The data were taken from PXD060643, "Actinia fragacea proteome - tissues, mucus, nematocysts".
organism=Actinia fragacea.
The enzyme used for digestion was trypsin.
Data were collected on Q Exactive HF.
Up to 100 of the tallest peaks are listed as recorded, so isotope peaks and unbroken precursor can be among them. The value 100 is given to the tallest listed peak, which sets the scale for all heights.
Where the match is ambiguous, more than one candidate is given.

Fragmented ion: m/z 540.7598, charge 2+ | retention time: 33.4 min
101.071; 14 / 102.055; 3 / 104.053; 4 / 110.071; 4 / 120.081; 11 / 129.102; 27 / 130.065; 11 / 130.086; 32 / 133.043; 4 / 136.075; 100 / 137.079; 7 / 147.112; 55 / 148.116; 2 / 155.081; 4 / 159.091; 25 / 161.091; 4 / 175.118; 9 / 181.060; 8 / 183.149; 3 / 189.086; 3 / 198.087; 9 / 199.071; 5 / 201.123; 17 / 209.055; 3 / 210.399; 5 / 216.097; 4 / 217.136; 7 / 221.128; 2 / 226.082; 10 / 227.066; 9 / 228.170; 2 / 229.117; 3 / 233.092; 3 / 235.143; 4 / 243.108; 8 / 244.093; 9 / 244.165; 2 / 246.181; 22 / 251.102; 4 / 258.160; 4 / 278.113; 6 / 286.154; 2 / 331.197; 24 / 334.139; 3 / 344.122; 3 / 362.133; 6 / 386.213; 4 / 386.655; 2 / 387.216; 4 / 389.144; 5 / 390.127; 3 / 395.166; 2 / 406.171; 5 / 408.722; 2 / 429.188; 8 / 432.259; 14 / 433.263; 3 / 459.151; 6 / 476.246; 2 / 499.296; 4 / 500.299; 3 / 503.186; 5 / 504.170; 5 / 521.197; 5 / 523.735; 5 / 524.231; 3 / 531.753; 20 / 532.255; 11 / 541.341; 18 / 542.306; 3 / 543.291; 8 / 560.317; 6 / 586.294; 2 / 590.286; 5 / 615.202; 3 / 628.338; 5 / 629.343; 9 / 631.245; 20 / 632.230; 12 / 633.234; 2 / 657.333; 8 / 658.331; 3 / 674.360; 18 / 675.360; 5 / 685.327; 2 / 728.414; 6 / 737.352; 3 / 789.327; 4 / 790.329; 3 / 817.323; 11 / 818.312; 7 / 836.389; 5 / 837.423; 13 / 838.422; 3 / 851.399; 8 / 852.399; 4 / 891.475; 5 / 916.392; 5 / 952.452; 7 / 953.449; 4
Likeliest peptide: QDYNQWVK [very high, 99%]
PTMs: none | Formula: C49H69N13O15 | Theoretical neutral mass: 1079.5036 Da | Precursor error: +1.3 ppm | Explained intensity: 66% | Backbone bonds with an ion: 7 of 7 | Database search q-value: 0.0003 | Neutral mass: 1079.505 Da
Peak labels:
ion	m/z
Imm-Y	136.075
y1	147.112
y1-NH3	130.086
y1-H2O	129.102
Imm-W	159.091
y2	246.181
b5-H2O	631.245
parent-H2O^2+	531.753
y5	674.360
y3	432.259
a1	101.071
y6	837.423
b5-NH3	632.230
b6-H2O	817.323
parent-H2O^2+ isotope	532.255
b2-H2O	226.082
b2	244.093
b2-NH3	227.066
y5-NH3	657.333
y4-NH3	543.291
int(NQ)	243.108
int(NQW)	429.188
y7	952.452
b6-NH3	818.312
Imm-Y isotope	137.079
int(YN)	278.113
y4	560.317
b4-H2O	503.186
int(YNQ)	406.171
b3-H2O	389.144
b4-NH3	504.170
b7-H2O	916.392
y5 isotope	675.360
b4	521.197
a2	216.097
y7 isotope	953.449
int(WV-CO)	258.160
y6 isotope	838.422
b3-NH3	390.127
y4-H2O	542.306
y5-NH3 isotope	658.331
y3 isotope	433.263
y1 isotope	148.116
int(WV)	286.154
y2-H2O	228.170
b5-NH3 isotope	633.234